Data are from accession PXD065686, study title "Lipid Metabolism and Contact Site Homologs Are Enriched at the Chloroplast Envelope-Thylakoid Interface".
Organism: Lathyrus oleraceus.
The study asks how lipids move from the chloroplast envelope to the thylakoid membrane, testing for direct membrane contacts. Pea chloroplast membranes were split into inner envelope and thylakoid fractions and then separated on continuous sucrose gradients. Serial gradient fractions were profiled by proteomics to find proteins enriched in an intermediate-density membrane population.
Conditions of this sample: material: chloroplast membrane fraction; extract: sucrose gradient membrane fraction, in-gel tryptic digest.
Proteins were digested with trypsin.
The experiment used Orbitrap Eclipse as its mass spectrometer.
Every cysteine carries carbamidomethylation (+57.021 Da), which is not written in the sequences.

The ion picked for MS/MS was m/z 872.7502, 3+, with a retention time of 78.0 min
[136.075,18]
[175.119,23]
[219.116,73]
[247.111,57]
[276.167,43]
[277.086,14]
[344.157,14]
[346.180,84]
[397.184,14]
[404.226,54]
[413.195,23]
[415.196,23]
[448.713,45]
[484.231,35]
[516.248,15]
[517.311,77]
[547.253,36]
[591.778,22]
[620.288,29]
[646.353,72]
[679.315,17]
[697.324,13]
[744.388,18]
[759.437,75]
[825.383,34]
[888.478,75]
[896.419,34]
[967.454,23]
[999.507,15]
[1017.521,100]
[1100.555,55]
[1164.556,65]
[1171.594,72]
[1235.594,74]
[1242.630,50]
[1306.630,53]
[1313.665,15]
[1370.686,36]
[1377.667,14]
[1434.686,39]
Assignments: 136.075 is immonium Y; 175.119 is y1; 219.116 is a2; 247.111 is b2; 276.167 is y2; 277.086 is internal M[Oxidation]E; 346.180 is b3; 404.226 is y3; 415.196 is b4-H2O; 516.248 is b5-H2O; 517.311 is y4; 646.353 is y5; 679.315 is b6-H2O; 697.324 is b6; 759.437 is y6; 825.383 is b7; 888.478 is y7; 896.419 is b8; 967.454 is b9; 999.507 is y8-H2O; 1017.521 is y8; 1100.555 is y9-CH4SO; 1164.556 is y9; 1171.594 is y10-CH4SO; 1235.594 is y10; 1242.630 is y11-CH4SO; 1306.630 is y11; 1313.665 is y12-CH4SO; 1370.686 is y13-CH4SO; 1377.667 is y12; 1434.686 is y13
Best match: M[Oxidation]VVSTYQAASGAGAAAM[Oxidation]EELELQTR
Estimated confidence: confident, 99%
Mods: oxidation on M1 and oxidation on M17 | Error: +3.1 ppm | Share of listed intensity explained: 86% | Backbone bonds with an ion: 19 of 24 | From protein: aspartate-semialdehyde dehydrogenase (KIW84_070154, A0A9D4VFF3) | Position in protein: 193-217 | Species: Pisum sativum | Measured neutral mass: 2615.229 Da